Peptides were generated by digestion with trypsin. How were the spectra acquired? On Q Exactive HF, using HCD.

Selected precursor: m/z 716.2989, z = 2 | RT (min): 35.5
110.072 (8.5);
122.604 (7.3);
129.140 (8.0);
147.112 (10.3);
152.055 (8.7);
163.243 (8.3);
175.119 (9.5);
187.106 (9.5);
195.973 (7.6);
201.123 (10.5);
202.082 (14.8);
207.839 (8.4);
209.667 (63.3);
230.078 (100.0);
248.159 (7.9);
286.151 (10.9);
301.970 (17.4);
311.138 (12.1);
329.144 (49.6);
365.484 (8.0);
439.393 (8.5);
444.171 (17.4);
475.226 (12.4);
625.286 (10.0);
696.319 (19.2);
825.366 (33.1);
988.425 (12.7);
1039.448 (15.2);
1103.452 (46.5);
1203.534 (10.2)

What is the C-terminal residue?
K, that is, lysine.

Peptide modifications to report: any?
Yes. Mods: oxidation on M9.

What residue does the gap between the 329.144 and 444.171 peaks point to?
The spacing of 115.027 matches aspartate (D), whose residue mass is 115.027.

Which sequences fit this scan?
NDVDYEATM(+15.99)ETK
Certainty: very strong, 99%

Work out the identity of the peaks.
y1 147.11
y2 248.16
y5 625.29
y6 696.32
y7 825.37
y8 988.43
y9 1103.45
b2 230.08
b3 329.14
b4 444.17
y9-CH4SO 1039.45
b3-H2O 311.14
a2 202.08